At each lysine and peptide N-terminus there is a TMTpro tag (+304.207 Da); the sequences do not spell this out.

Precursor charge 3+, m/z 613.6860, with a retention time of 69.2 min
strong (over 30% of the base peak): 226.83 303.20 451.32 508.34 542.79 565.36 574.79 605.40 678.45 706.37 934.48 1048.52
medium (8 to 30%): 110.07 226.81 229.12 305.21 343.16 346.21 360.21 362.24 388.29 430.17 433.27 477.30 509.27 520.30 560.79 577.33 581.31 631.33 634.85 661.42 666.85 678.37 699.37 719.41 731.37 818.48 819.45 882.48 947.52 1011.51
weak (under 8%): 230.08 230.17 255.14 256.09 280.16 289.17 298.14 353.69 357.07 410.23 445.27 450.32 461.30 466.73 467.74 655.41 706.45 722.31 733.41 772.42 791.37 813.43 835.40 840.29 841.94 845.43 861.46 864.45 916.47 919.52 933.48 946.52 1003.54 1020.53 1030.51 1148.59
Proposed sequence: QSGELDNILNK 0.99
Mods: only the fixed ones
Formula: C67[13C]14H137N17[15N]4O26
Calculated mass: 1838.0395 Da
Precursor mass error: -1.8 ppm
Taxon: Bdellovibrio bacteriovorus
Observed mass: 1838.036 Da
Order not fixed by the main ion series: none
Peak annotations: 305.21 = tag ion | 343.16 = internal LDN | 433.27 = b(1) | 451.32 = y(1) | 520.30 = b(2) | 565.36 = y(2) | 577.33 = b(3) | 661.42 = y(3)-NH3 | 678.37 = a(4) | 678.45 = y(3) | 706.37 = b(4) | 819.45 = b(5) | 916.47 = b(6)-H2O | 934.48 = b(6) | 1020.53 = a(7) | 1030.51 = b(7)-H2O | 1048.52 = b(7)

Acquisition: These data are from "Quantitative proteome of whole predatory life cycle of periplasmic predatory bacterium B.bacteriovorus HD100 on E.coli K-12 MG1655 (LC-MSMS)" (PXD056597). Material from Bdellovibrio bacteriovorus HD100 was analysed. Proteins were subjected to digestion with trypsin. For these measurements the instrument was Orbitrap Fusion Lumos.